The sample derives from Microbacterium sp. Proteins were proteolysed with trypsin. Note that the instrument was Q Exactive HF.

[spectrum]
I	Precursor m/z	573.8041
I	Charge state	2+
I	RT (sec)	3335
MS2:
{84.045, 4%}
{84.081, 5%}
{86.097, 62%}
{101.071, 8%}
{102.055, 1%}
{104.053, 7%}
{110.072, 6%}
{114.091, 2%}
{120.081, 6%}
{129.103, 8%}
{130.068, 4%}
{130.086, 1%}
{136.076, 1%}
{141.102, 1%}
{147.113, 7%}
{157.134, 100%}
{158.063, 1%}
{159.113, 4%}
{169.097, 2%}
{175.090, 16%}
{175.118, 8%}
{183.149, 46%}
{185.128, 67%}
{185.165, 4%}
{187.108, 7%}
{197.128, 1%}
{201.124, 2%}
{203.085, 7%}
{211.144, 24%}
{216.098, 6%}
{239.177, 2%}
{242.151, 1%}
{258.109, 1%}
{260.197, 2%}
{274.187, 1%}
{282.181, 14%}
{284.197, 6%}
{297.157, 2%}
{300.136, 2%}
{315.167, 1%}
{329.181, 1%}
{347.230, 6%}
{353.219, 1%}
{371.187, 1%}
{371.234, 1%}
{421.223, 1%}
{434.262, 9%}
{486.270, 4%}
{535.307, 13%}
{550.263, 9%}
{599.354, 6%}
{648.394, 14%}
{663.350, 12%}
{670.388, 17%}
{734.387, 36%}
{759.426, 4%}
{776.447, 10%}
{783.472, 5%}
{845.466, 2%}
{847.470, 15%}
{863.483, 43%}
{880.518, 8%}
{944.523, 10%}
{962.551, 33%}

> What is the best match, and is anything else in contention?
1. MAPLALEM(+15.99)VR	very strong

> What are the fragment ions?
84.045 imm(E-H2O)
86.097 imm(L/I)
102.055 imm(E)
104.053 imm(M)
175.090 a2
175.118 y1
203.085 b2
274.187 y2
282.181 int(APL)
300.136 b3
353.219 int(APLA)
421.223 y3
486.270 y4-CH4SO
550.263 y4
599.354 y5-CH4SO
663.350 y5
670.388 y6-CH4SO
734.387 y6
783.472 y7-CH4SO
847.470 y7
944.523 y8
Probable second peptide in the scan: AIVSQLTSSLK, 2+, precursor 573.84. Ions: y1 147.113, b2 185.128, y2 260.197, b3 284.197, y3 347.230, y4 434.262, y5 535.307, y6 648.394, y7 776.447, y8 863.483, y9 962.551